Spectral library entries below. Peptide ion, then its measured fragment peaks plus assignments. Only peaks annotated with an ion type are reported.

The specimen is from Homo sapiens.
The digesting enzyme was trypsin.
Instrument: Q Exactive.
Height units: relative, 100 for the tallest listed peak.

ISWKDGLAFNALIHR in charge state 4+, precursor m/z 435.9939
159.0909: I = 10 = immonium W
173.1281: I = 10 = a2
175.1184: I = 42 = y1
201.1234: I = 10 = b2
312.1769: I = 36 = y2
333.1550: I = 9 = int. AFN
414.2314: I = 8 = int. KDGL
425.2613: I = 100 = y3
538.3453: I = 53 = y4
609.3840: I = 34 = y5
706.3949: I = 9 = y6-17
723.4229: I = 61 = y6
870.4963: I = 13 = y7
Reliability: 0.99